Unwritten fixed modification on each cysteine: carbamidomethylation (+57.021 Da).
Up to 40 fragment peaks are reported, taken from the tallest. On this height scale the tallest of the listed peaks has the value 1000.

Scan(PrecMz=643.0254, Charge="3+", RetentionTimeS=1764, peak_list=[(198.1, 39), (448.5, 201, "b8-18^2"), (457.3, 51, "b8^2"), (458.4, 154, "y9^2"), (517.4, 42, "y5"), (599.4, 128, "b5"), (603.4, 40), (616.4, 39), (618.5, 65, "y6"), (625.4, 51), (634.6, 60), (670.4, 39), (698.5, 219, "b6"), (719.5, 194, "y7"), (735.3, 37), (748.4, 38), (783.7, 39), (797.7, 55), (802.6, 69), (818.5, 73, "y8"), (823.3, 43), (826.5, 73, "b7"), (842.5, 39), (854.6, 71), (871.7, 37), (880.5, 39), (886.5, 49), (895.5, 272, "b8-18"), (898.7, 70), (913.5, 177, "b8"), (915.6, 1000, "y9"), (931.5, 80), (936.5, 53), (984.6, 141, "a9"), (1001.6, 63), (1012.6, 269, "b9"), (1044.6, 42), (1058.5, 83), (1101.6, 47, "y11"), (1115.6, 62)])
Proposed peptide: RLEEAVQSVPVTTGATLR
Chance of being right: 99%
Runners-up: n/a
Monoisotopic mass: 1926.0534 Da
Precursor mass error: +0.5 ppm
Backbone bonds with an ion: 9 of 17
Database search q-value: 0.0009
Observed mass: 1926.054 Da

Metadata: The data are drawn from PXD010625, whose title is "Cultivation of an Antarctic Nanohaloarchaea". Recorded for this sample: run type: fraction series; organism: Candidatus Nanohaloarchaeum antarcticus with Halorubrum lacusprofundi (enrichment co-culture); material: cells (whole cell protein extract); extract: SDS-PAGE gel slice, in-gel trypsin digest; fraction: gel slice 95-175 kDa. The protease used was trypsin. MS instrument: Orbitrap Fusion Lumos. Fragment masses are of low resolution, good to about 0.5 m/z.